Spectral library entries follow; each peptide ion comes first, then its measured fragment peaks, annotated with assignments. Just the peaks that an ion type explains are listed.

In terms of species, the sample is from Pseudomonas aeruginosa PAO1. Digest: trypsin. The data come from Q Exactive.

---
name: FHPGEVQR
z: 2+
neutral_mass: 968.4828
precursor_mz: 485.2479
mz: [70.066, 72.082, 110.071, 120.081, 175.118, 200.140, 228.135, 257.140, 285.134, 343.184, 402.246, 402.711, 411.715, 588.312, 668.337, 685.363]
RelativeIntensity: [7, 5, 16, 5, 7, 7, 2, 33, 98, 7, 5, 7, 7, 5, 2, 100]
annotation: ["Imm-P", "Imm-V", "Imm-H", "Imm-F", "y1+", "int VQ-CO", "int VQ", "a2+", "b2+", "y6++", "y3+", "y7-H2O++", "y7++", "y5+", "y6-NH3+", "y6+"]
How sure: near certain, 99%